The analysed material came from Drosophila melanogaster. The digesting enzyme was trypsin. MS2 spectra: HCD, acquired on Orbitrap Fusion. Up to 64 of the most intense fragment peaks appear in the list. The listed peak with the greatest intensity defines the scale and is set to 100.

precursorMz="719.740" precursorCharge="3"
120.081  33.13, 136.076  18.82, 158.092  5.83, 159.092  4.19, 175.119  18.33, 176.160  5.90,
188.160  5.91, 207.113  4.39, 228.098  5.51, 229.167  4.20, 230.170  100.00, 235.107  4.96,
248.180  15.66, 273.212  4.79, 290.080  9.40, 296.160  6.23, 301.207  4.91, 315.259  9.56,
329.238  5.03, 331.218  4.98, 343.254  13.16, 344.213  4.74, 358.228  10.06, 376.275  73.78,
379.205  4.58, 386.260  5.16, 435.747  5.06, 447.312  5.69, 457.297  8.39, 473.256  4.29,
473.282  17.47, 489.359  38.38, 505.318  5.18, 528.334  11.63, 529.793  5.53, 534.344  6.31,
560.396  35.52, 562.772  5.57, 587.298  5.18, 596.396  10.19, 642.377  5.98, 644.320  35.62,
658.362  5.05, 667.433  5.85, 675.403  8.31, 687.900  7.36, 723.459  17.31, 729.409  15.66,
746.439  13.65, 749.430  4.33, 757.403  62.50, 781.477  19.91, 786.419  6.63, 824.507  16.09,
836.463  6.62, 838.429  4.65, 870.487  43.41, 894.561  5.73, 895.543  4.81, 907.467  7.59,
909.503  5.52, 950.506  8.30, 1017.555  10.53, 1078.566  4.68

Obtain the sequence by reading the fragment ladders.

Precursor (3+) at m/z 719.740: neutral mass 2156.198 Da.

In the y series, reading runs from the C-terminus and begins at water plus a proton (19.018):
y1 376.275: +357.257 = K(+229.16)
y2 489.359: +113.084 = L/I
y3 560.396: +71.037 = A
y4 723.459: +163.063 = Y
y5 824.507: +101.048 = T
y6 895.543: +71.036 = A
Step from the final y ion to the whole peptide (MH+): 1261.66 = residues not identified by this step

b ladder, read from the N-terminal end, beginning with a proton (1.007):
b1 344.213: +343.206 = N with the terminal +229.16
b2 473.256: +129.043 = E
b3 587.298: +114.042 = N
b4 644.320: +57.022 = G
b5 757.403: +113.083 = L/I
b6 870.487: +113.084 = L/I
b7 1017.555: +147.068 = F

Joining the ladders at b 1017.555 and y 895.543: 245.11 = residues not identified by this step

Putting the steps together: [TMT6plex]-NENGLLF[245.11 Da]ATYALK[TMT6plex]. This is not a full sequence. Any L could be I.

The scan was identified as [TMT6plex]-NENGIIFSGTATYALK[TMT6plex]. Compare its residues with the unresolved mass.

245.11: SGT, 245.101 by calculation
Its calculated mass is 2156.188 Da, and the precursor gives 2156.198.

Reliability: secure
Fragment ions: 376.275 y1; 489.359 y2; 560.396 y3; 723.459 y4; 824.507 y5; 895.543 y6; 344.213 b1; 473.256 b2; 587.298 b3; 644.320 b4; 757.403 b5; 870.487 b6; 1017.555 b7; 729.409 a5; 207.113 internal FS-28; 235.107 internal FS; 120.081 immonium F; 136.076 immonium Y; 230.170 tag ion